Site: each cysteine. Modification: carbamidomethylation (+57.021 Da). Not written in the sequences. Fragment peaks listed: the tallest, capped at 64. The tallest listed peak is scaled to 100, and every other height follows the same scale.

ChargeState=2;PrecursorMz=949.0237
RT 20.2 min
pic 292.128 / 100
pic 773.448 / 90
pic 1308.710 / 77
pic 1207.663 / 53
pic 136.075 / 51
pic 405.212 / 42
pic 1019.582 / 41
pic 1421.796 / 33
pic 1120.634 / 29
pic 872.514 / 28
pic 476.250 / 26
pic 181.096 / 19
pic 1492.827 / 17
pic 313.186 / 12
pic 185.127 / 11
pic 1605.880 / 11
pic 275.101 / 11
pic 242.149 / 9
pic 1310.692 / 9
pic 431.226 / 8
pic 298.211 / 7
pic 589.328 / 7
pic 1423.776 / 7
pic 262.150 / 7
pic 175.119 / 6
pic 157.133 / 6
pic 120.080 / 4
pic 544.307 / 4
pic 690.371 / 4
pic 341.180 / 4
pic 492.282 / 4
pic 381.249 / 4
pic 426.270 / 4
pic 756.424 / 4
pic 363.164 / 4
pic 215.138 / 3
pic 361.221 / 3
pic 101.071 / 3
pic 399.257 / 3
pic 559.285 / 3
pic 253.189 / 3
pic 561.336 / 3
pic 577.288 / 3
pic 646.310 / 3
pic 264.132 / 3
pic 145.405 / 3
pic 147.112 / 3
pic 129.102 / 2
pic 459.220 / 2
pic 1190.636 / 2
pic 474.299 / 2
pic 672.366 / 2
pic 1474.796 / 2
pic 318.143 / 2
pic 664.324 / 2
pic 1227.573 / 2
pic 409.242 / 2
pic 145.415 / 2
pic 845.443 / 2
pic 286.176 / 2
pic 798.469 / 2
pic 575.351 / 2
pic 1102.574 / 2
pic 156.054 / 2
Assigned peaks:
Q immonium	101.071
F immonium	120.080
Y immonium	136.075
LA-CO internal	157.133
y1	175.119
LA internal	185.127
LT internal	215.138
QL internal	242.149
y2	262.150
a2	264.132
b2-NH3	275.101
ALT internal	286.176
b2	292.128
LAL internal	298.211
QLA internal	313.186
y3	361.221
LALT internal	399.257
b3	405.212
QLAL internal	426.270
b4-NH3	459.220
y4	474.299
b4	476.250
a5	561.336
y5	575.351
b5	589.328
b6-H2O	672.366
b6	690.371
y7-NH3	756.424
y7	773.448
y8	872.514
y9	1019.582
y10	1120.634
y11-NH3	1190.636
y11	1207.663
y12	1308.710
y13	1421.796
y14	1492.827
Best candidate: YQLALTSTFVPTTLVSR
Estimated probability: 0.99
Other contenders: none in contention
Elemental formula: C87H141N21O26 | Precursor error: -1.5 ppm | Matched intensity: 86% | Bonds covered: 14 of 16 | Protein's organism: Dictyostelium discoideum | Residues whose order the peaks leave open: Y1-Q2, P11-T12

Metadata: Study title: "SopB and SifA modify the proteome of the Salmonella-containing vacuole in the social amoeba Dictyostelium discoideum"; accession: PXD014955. The study covers Dictyostelium discoideum and Salmonella enterica subsp. enterica serovar Typhimurium str. 14028S. The digesting enzyme was trypsin. Which instrument and fragmentation? Q Exactive and HCD.